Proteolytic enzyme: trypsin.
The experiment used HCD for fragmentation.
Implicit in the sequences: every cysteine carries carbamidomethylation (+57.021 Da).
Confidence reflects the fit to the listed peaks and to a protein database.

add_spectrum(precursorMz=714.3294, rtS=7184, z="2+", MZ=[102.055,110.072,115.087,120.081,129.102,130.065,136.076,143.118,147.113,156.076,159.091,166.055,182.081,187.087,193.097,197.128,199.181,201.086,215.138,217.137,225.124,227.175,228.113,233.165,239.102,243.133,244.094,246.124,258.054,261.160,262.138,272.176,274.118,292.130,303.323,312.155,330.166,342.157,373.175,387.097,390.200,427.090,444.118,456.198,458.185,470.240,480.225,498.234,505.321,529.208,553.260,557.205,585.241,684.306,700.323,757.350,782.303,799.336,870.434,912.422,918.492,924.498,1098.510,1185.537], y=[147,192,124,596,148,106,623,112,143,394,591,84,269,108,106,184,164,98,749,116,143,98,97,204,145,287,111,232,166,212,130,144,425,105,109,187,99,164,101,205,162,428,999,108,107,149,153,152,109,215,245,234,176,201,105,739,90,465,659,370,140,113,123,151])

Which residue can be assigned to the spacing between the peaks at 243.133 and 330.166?
The residue matching the gap of 87.033 is serine (S), residue mass 87.032.

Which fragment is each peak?
156.08 is y1; 342.16 is y2; 456.20 is y3; 585.24 is y4; 684.31 is y5; 799.34 is y6; 912.42 is y7; 1098.51 is y8; 1185.54 is y9; 243.13 is b2; 330.17 is b3; 782.30 is y6-NH3; 225.12 is b2-H2O; 312.16 is b3-H2O; 498.23 is b4-H2O; 102.06 is a1; 215.14 is a2; 458.19 is int(DVEN); 110.07 is Imm-H; 159.09 is Imm-W

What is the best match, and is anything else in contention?
- ELSWIDVENWH (confidence 0.99)

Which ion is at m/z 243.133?
That peak, m/z 243.133, is b2: the first 2 residues (EL), charge 1+.

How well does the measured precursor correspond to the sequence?
Expected m/z 714.3331; deviation -5.2 ppm.